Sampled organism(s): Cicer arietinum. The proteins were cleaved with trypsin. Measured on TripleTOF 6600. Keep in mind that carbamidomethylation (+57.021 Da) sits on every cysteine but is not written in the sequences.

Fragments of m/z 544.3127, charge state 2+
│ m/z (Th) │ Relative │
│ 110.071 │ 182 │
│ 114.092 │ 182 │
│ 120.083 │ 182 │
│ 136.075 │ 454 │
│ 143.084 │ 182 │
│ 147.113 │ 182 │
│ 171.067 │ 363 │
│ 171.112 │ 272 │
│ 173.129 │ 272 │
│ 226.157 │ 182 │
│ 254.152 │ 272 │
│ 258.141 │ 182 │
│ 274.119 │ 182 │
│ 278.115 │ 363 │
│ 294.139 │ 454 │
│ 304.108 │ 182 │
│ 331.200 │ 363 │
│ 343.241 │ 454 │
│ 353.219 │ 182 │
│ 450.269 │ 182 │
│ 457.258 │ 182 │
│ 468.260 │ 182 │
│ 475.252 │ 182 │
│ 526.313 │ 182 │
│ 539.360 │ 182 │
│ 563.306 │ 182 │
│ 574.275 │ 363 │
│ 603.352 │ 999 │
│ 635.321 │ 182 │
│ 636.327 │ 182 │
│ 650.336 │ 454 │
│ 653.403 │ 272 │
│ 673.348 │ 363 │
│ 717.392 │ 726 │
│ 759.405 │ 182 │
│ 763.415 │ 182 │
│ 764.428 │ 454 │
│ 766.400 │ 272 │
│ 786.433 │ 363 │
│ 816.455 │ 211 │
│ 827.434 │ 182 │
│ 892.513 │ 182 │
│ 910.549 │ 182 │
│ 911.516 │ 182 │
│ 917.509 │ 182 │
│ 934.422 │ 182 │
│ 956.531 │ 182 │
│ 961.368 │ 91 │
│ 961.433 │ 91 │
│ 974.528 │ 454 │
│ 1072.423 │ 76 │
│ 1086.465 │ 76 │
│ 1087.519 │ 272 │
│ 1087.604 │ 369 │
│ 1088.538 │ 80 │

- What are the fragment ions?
  y1 at 147.113, y5 at 603.352, y6 at 717.392, y7 at 816.455, y8 at 917.509, y9 at 974.528, b2 at 171.112, b3-H2O at 254.152, b4-H2O at 353.219, GTV internal at 258.141

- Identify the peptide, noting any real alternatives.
  IGTVNPVIM[Oxidation]K
Assignment confidence: very high

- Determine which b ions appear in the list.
  b2.

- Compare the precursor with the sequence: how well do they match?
  Error +0.1 ppm vs. calculated m/z 544.3126.